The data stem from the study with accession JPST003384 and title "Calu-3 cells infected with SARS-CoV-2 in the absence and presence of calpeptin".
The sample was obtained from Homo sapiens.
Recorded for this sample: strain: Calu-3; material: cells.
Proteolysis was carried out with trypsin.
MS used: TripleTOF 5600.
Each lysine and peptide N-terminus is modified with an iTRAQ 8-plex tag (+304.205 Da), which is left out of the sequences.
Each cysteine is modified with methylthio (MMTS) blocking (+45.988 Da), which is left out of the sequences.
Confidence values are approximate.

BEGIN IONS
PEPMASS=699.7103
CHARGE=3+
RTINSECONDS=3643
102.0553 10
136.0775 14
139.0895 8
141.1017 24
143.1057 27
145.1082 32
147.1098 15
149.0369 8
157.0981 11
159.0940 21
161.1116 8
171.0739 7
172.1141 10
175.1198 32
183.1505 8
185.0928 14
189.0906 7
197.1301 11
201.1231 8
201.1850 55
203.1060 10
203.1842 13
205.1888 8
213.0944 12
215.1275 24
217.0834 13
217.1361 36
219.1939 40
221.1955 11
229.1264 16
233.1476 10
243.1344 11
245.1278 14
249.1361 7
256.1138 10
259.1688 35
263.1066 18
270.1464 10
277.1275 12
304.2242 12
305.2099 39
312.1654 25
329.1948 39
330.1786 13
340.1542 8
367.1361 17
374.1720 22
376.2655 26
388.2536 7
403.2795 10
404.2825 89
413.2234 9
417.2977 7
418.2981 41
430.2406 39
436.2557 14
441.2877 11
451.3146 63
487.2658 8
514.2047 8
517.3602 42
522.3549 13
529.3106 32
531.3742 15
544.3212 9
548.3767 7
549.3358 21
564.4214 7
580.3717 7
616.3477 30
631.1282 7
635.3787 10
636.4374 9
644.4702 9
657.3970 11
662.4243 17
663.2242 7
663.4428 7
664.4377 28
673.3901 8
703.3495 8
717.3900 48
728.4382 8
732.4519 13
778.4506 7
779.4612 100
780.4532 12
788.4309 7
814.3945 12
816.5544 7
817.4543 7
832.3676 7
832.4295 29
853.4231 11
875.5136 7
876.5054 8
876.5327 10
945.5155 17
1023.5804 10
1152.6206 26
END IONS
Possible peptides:
#1 VLFDPFELDTSVTPGR (prob. 99%)
PTMs: only the fixed ones; Theoretical neutral mass: 2096.1097 Da; Precursor error: -0.3 ppm; Explained intensity: 36%; Neutral mass: 2096.109 Da; Order not fixed by the main ion series: P14-G15
Fragment assignments:
175.1198  y1
329.1948  y3
430.2406  y4
529.3106  y5
616.3477  y6
717.3900  y7
832.4295  y8
945.5155  y9
404.2825  b1
517.3602  b2
664.4377  b3
779.4612  b4
876.5054  b5
1023.5804  b6
1152.6206  b7
312.1654  y3-NH3
814.3945  y8-H2O
636.4374  a3
374.1720  int. PFE
102.0553  imm(E)